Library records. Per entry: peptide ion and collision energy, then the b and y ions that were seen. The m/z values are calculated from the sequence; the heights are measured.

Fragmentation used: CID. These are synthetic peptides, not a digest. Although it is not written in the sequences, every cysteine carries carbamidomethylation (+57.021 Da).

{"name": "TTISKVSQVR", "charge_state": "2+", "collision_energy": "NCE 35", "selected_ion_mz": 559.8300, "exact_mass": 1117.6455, "peaks": [[175.119, 6, "y1"], [203.103, 5, "b2"], [266.160, 1, "b5++"], [274.187, 5, "y2"], [294.677, 1, "y5++"], [315.695, 1, "b6++"], [316.187, 2, "b3"], [358.724, 11, "y6++"], [359.211, 11, "b7++"], [402.240, 26, "y7++"], [402.246, 26, "y3"], [403.219, 10, "b4"], [458.782, 65, "y8++"], [489.278, 58, "y4"], [509.306, 16, "y9++"], [531.314, 5, "b5"], [588.346, 100, "y5"], [630.382, 16, "b6"], [716.441, 33, "y6"], [717.414, 12, "b7"], [803.473, 66, "y7"], [845.473, 2, "b8"], [916.557, 18, "y8"], [944.541, 4, "b9"], [1017.605, 1, "y9"]]}

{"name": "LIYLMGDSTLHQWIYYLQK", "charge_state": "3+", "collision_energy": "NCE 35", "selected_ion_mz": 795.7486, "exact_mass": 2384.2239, "peaks": [[227.175, 3, "b2"], [275.171, 1, "y2"], [276.163, 1, "y4++"], [357.695, 1, "y5++"], [388.255, 2, "y3"], [390.239, 25, "b3"], [414.237, 1, "y6++"], [503.323, 17, "b4"], [507.276, 1, "y7++"], [551.319, 5, "y4"], [571.306, 1, "y8++"], [622.821, 1, "b11++"], [634.363, 22, "b5"], [639.835, 5, "y9++"], [686.850, 3, "b12++"], [691.385, 5, "b6"], [696.377, 4, "y10++"], [714.382, 16, "y5"], [746.901, 5, "y11++"], [779.890, 5, "b13++"], [806.412, 2, "b7"], [827.466, 10, "y6"], [836.432, 8, "b14++"], [847.930, 10, "y13++"], [876.441, 100, "y14++"], [893.444, 2, "b8"], [917.963, 2, "b15++"], [994.491, 1, "b9"], [999.495, 33, "b16++"], [1013.545, 4, "y7"], [1056.037, 1, "b17++"], [1080.035, 7, "y17++"], [1107.575, 2, "b10"], [1120.066, 2, "b18++"], [1136.577, 6, "y18++"], [1141.604, 3, "y8"], [1244.634, 1, "b11"], [1278.663, 1, "y9"], [1372.693, 1, "b12"], [1391.747, 1, "y10"], [1492.795, 1, "y11"], [1558.772, 1, "b13"], [1579.827, 1, "y12"], [1671.856, 1, "b14"], [1834.920, 1, "b15"]]}

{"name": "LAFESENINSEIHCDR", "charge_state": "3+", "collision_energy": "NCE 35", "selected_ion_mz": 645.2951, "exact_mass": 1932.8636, "peaks": [[185.128, 2, "b2"], [290.146, 1, "y2"], [294.121, 1, "y4++"], [332.197, 5, "b3"], [350.663, 1, "y5++"], [415.185, 1, "y6++"], [450.177, 2, "y3"], [458.701, 2, "y7++"], [461.239, 8, "b4"], [515.722, 11, "y8++"], [548.271, 2, "b5"], [572.264, 6, "y9++"], [587.235, 4, "y4"], [629.286, 9, "y10++"], [677.314, 2, "b6"], [693.807, 19, "y11++"], [700.320, 1, "y5"], [737.323, 100, "y12++"], [742.854, 1, "b13++"], [791.357, 1, "b7"], [801.844, 60, "y13++"], [822.870, 1, "b14++"], [829.362, 7, "y6"], [880.383, 2, "b15++"], [904.441, 2, "b8"], [910.897, 28, "y15++"], [916.394, 3, "y7"], [1018.484, 1, "b9"], [1030.437, 2, "y8"], [1105.516, 1, "b10"], [1143.521, 1, "y9"], [1234.559, 1, "b11"], [1257.564, 1, "y10"], [1347.643, 1, "b12"], [1473.639, 1, "y12"]]}

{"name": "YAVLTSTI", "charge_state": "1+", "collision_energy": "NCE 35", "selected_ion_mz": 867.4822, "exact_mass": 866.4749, "peaks": [[320.182, 2, "y3"], [334.176, 11, "b3"], [421.229, 16, "y4"], [447.260, 15, "b4"], [534.313, 22, "y5"], [548.308, 60, "b5"], [633.382, 14, "y6"], [635.340, 40, "b6"], [736.388, 100, "b7"]]}

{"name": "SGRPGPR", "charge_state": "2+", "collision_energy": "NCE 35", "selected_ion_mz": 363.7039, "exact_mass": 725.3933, "peaks": [[145.061, 5, "b2"], [175.119, 9, "y1"], [213.627, 2, "y4++"], [228.122, 1, "b5++"], [272.172, 3, "y2"], [276.648, 5, "b6++"], [291.677, 6, "y5++"], [301.162, 36, "b3"], [320.188, 4, "y6++"], [329.193, 6, "y3"], [398.215, 2, "b4"], [426.246, 100, "y4"], [455.236, 7, "b5"], [552.289, 8, "b6"]]}

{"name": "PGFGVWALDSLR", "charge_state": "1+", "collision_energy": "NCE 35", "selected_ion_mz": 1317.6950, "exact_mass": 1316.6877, "peaks": [[375.235, 63, "y3"], [458.240, 30, "b5"], [490.262, 14, "y4"], [603.346, 7, "y5"], [644.319, 37, "b6"], [674.383, 23, "y6"], [715.356, 55, "b7"], [828.440, 67, "b8"], [860.462, 29, "y7"], [943.467, 100, "b9"], [959.531, 17, "y8"], [1016.552, 24, "y9"], [1030.499, 31, "b10"], [1143.583, 33, "b11"], [1163.621, 52, "y10"], [1220.642, 23, "y11"]]}

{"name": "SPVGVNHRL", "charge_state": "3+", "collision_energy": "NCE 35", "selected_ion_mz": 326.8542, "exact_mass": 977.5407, "peaks": [[132.102, 1, "y1"], [144.605, 1, "y2++"], [185.092, 10, "b2"], [213.135, 2, "y3++"], [270.156, 3, "y4++"], [284.160, 4, "b3"], [288.203, 1, "y2"], [319.690, 1, "y5++"], [341.182, 3, "b4"], [346.180, 1, "b7++"], [348.201, 44, "y6++"], [397.735, 100, "y7++"], [424.230, 1, "b8++"], [425.262, 3, "y3"], [440.250, 1, "b5"], [446.262, 36, "y8++"], [539.305, 3, "y4"], [554.293, 1, "b6"], [638.373, 1, "y5"], [691.352, 1, "b7"], [695.395, 1, "y6"], [794.463, 1, "y7"]]}

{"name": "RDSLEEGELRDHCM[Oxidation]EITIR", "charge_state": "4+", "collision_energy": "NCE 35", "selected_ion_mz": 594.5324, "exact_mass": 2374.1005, "peaks": [[175.119, 4, "y1"], [180.087, 1, "b3++"], [195.129, 1, "y3++"], [236.629, 1, "b4++"], [272.135, 6, "b2"], [288.203, 6, "y2"], [301.151, 2, "b5++"], [316.192, 2, "y5++"], [359.167, 5, "b3"], [359.172, 5, "y8+++"], [389.251, 26, "y3"], [394.183, 3, "b7++"], [397.515, 6, "y9+++"], [434.209, 2, "b11+++"], [469.725, 35, "y7++"], [472.251, 20, "b4"], [479.895, 12, "b12+++"], [487.243, 38, "y11+++"], [502.335, 25, "y4"], [515.246, 3, "b9++"], [530.257, 7, "y12+++"], [533.239, 25, "b13+++"], [538.255, 12, "y8++"], [549.264, 30, "y13+++"], [582.251, 31, "b14+++"], [595.768, 1, "y9++"], [601.294, 21, "b5"], [631.377, 31, "y5"], [635.293, 6, "y15+++"], [650.810, 31, "b11++"], [662.960, 8, "b16+++"], [673.819, 5, "y10++"], [696.642, 7, "b17+++"], [701.998, 11, "y17+++"], [719.339, 100, "b12++"], [730.337, 47, "b6"], [730.361, 47, "y11++"], [740.340, 6, "y18+++"], [778.413, 22, "y6"], [787.358, 7, "b7"], [794.882, 9, "y12++"], [799.355, 6, "b13++"], [823.393, 19, "y13++"], [872.872, 1, "b14++"], [887.914, 15, "y14++"], [916.401, 21, "b8"], [938.443, 6, "y7"], [952.435, 1, "y15++"], [993.936, 1, "b16++"], [1008.977, 1, "y16++"], [1029.485, 1, "b9"], [1044.460, 1, "b17++"], [1052.494, 1, "y17++"], [1075.502, 1, "y8"], [1101.002, 1, "b18++"], [1190.529, 1, "y9"], [1300.613, 1, "b11"], [1588.757, 1, "y12"]]}

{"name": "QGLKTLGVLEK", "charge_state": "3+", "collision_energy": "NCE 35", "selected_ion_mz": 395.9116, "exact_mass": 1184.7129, "peaks": [[147.113, 10, "y1"], [186.087, 1, "b2"], [195.123, 6, "y3++"], [244.658, 7, "y4++"], [264.661, 1, "b5++"], [273.168, 10, "y5++"], [276.155, 7, "y2"], [299.171, 6, "b3"], [321.203, 4, "b6++"], [329.710, 9, "y6++"], [349.713, 1, "b7++"], [380.234, 13, "y7++"], [389.239, 40, "y3"], [399.248, 1, "b8++"], [427.266, 2, "b4"], [444.282, 11, "y8++"], [455.790, 2, "b9++"], [488.308, 15, "y4"], [500.824, 7, "y9++"], [528.314, 1, "b5"], [529.334, 13, "y10++"], [545.329, 100, "y5"], [641.398, 1, "b6"], [658.413, 8, "y6"], [698.420, 1, "b7"], [759.461, 2, "y7"], [797.488, 1, "b8"], [910.572, 1, "b9"]]}

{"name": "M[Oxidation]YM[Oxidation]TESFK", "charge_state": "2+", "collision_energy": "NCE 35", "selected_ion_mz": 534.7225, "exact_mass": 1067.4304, "peaks": [[294.181, 15, "y2"], [306.155, 1, "y5++"], [311.106, 30, "b2"], [379.673, 3, "y6++"], [381.213, 40, "y3"], [458.141, 25, "b3"], [461.205, 16, "y7++"], [510.256, 21, "y4"], [559.189, 7, "b4"], [611.304, 70, "y5"], [688.232, 13, "b5"], [758.339, 100, "y6"], [775.264, 7, "b6"], [921.402, 24, "y7"], [922.332, 20, "b7"]]}

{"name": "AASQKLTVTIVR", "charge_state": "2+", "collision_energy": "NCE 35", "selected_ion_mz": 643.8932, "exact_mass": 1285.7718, "peaks": [[230.114, 3, "b3"], [274.187, 6, "y2"], [300.179, 1, "b6++"], [350.703, 1, "b7++"], [358.172, 7, "b4"], [387.271, 6, "y3"], [400.237, 3, "b8++"], [401.263, 1, "y7++"], [465.311, 7, "y8++"], [486.267, 9, "b5"], [488.319, 28, "y4"], [507.303, 1, "b10++"], [529.340, 8, "y9++"], [572.856, 38, "y10++"], [587.388, 23, "y5"], [599.351, 38, "b6"], [608.375, 11, "y11++"], [688.435, 78, "y6"], [700.399, 8, "b7"], [799.467, 9, "b8"], [801.519, 100, "y7"], [900.515, 3, "b9"], [929.614, 34, "y8"], [1013.599, 3, "b10"], [1057.673, 4, "y9"], [1112.667, 7, "b11"], [1144.705, 2, "y10"]]}

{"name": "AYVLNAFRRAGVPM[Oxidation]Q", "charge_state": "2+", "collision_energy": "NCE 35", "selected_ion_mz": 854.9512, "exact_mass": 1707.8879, "peaks": [[294.112, 2, "y2"], [334.176, 9, "b3"], [387.700, 1, "y7++"], [391.165, 71, "y3"], [447.260, 2, "b4"], [465.751, 1, "y8++"], [468.259, 1, "b8++"], [490.233, 3, "y4"], [539.285, 2, "y9++"], [546.309, 15, "b9++"], [547.254, 5, "y5"], [561.303, 3, "b5"], [574.803, 16, "y10++"], [581.828, 5, "b10++"], [610.338, 11, "b11++"], [618.292, 5, "y6"], [631.825, 4, "y11++"], [632.340, 9, "b6"], [659.873, 87, "b12++"], [688.367, 4, "y12++"], [708.399, 10, "b13++"], [737.901, 10, "y13++"], [774.393, 28, "y7"], [781.917, 100, "b14++"], [819.433, 4, "y14++"], [930.494, 2, "y8"], [935.510, 22, "b8"], [1077.562, 2, "y9"], [1091.611, 16, "b9"], [1148.599, 2, "y10"], [1162.648, 3, "b10"], [1219.669, 4, "b11"], [1262.642, 2, "y11"], [1318.738, 10, "b12"], [1375.726, 1, "y12"], [1415.791, 1, "b13"], [1474.795, 1, "y13"], [1562.826, 2, "b14"]]}

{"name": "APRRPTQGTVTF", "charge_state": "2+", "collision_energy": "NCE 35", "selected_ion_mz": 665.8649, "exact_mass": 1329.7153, "peaks": [[267.134, 37, "y2"], [325.198, 11, "b3"], [340.204, 6, "b6++"], [366.202, 4, "y3"], [404.233, 17, "b7++"], [432.744, 10, "b8++"], [467.250, 16, "y4"], [481.299, 37, "b4"], [483.267, 34, "b9++"], [503.769, 8, "y9++"], [524.271, 25, "y5"], [532.802, 41, "b10++"], [578.352, 2, "b5"], [581.820, 71, "y10++"], [583.325, 100, "b11++"], [630.346, 24, "y11++"], [652.330, 4, "y6"], [679.400, 3, "b6"], [753.378, 2, "y7"], [807.458, 2, "b7"], [850.430, 22, "y8"], [864.480, 1, "b8"], [965.528, 1, "b9"], [1006.532, 33, "y9"], [1064.596, 2, "b10"], [1162.633, 1, "y10"], [1165.644, 1, "b11"], [1259.686, 1, "y11"]]}